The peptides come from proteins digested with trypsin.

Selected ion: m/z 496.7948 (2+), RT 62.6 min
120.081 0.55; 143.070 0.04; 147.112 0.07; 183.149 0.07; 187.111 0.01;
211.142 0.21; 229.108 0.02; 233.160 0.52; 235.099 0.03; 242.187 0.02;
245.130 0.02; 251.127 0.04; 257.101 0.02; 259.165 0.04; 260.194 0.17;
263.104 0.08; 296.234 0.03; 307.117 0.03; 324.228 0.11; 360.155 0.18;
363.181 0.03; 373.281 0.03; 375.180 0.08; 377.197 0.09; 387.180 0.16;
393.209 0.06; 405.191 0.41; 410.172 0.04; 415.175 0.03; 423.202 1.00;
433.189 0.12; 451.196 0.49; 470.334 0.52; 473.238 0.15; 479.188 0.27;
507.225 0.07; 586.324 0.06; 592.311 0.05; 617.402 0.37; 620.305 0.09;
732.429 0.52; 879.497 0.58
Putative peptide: IFDFPLIK - 0.99
Mods: none; Elemental formula: C51H77N9O11; Calculated mass: 991.5743 Da; Precursor error: +0.8 ppm; Bond coverage: 7 of 7; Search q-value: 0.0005; Stretches of unproven order: none
Peak assignments:
120.081 0.55 imm F; 143.070 0.04 n/a; 147.112 0.07 y1; 183.149 0.07 n/a; 187.111 0.01 n/a;
211.142 0.21 n/a; 229.108 0.02 n/a; 233.160 0.52 n/a; 235.099 0.03 n/a; 242.187 0.02 y2-H2O;
245.130 0.02 n/a; 251.127 0.04 n/a; 257.101 0.02 n/a; 259.165 0.04 n/a; 260.194 0.17 y2;
263.104 0.08 n/a; 296.234 0.03 n/a; 307.117 0.03 n/a; 324.228 0.11 internal PLI; 360.155 0.18 internal DFP;
363.181 0.03 n/a; 373.281 0.03 y3; 375.180 0.08 n/a; 377.197 0.09 n/a; 387.180 0.16 n/a;
393.209 0.06 n/a; 405.191 0.41 n/a; 410.172 0.04 internal FDF; 415.175 0.03 n/a; 423.202 1.00 n/a;
433.189 0.12 n/a; 451.196 0.49 n/a; 470.334 0.52 y4; 473.238 0.15 internal DFPL; 479.188 0.27 n/a;
507.225 0.07 internal FDFP; 586.324 0.06 n/a; 592.311 0.05 a5; 617.402 0.37 y5; 620.305 0.09 b5;
732.429 0.52 y6; 879.497 0.58 y7